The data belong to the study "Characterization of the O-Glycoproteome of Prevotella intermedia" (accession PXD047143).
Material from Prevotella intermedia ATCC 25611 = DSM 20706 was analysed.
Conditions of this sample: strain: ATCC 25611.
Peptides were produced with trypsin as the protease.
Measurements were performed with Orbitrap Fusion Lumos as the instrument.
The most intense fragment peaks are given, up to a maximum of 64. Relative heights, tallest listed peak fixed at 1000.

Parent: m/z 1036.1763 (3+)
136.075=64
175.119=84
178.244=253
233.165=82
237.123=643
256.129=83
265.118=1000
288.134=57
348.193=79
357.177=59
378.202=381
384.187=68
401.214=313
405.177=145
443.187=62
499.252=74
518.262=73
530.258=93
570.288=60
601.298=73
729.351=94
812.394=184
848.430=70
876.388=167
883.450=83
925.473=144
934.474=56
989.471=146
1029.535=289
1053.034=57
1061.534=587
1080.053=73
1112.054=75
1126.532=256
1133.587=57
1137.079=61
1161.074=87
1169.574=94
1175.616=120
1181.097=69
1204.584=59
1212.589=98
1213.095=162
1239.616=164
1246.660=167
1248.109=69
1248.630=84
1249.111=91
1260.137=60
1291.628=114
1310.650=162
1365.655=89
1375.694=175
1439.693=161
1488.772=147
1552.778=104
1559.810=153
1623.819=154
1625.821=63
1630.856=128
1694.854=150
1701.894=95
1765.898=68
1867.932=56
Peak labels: y(1) +R at 175.119 | y(3) +PE at 401.214 | y(4) +E at 530.258 | y(5) +A at 601.298 | y(6) +Q at 729.351 | y(7) +M(ox) at 876.388 | y(8) +I at 989.471 | y(9) +H at 1126.532 | y(10) +L at 1239.616 | y(11) +A at 1310.650 | y(12) +E at 1439.693 | y(13) +L at 1552.778 | y(14) +A at 1623.819 | y(15) +A at 1694.854 | y(16) +A at 1765.898 | y(16)^2 at 883.450 | y(20)^2 at 1061.534 | y(21)^2 +T at 1112.054 | y(23)^2 +SN at 1212.589 | y(24)^2 +A at 1248.109 | y(25)^2 +S at 1291.628 | b(2) +TY at 265.118 | b(3) +I at 378.202 | y(3)-17 at 384.187 | y(7)-64 at 812.394 | y(8)-64 at 925.473 | y(10)-64 at 1175.616 | y(11)-64 at 1246.660 | y(12)-64 at 1375.694 | y(13)-64 at 1488.772 | y(14)-64 at 1559.810 | y(15)-64 at 1630.856 | y(16)-64 at 1701.894 | y(20)-64^2 at 1029.535 | y(21)-64^2 at 1080.053 | a(2) at 237.123 | internal PSA at 256.129 | internal IFS at 348.193 | internal TPSA at 357.177 | internal PSATAA at 499.252 | Y immonium at 136.075 | y(23)^2+i at 1213.095
Candidates:
* TYIFSASNTPSATAAALEALHIM(ox)QAEPER (99%)
Mods: oxidation on M23 | Elemental formula: C135H212N36O46S | Calculated mass: 3105.5077 Da | Error: -0.2 ppm | Bond coverage: 22 of 28 | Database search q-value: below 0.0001 | Observed mass: 3105.507 Da | Order not shown by the fragments: T1-Y2, S7-N8, P10-T13, P27-E28